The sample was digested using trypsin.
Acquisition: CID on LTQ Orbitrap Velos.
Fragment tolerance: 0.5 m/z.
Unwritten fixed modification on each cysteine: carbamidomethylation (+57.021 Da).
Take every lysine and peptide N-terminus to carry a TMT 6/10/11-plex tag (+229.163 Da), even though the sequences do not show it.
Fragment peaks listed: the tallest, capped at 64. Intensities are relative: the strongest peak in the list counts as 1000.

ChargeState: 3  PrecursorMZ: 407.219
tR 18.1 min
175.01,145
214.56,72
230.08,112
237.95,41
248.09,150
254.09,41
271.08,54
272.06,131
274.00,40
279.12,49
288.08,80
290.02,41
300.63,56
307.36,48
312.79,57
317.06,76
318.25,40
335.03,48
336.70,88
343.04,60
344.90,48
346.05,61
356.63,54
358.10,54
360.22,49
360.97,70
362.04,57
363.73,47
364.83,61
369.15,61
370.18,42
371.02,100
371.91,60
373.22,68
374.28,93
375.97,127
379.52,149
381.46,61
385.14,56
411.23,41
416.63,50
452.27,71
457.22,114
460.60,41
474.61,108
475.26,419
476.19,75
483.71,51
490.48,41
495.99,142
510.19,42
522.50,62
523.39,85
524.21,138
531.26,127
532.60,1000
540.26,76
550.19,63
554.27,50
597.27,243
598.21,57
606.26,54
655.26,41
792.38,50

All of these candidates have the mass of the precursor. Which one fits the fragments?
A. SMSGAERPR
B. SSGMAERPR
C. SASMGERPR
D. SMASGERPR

C, peptide SASMGERPR.

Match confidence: 99%
Annotated peaks:
175.01 → y1
272.06 → y2
317.06 → b1
457.22 → b3-H2O
474.61 → b7^2
475.26 → b3
476.19 → b3 M+1
523.39 → b8^2
597.27 → y5-NH3
598.21 → y5-NH3 M+1
606.26 → b4
792.38 → b6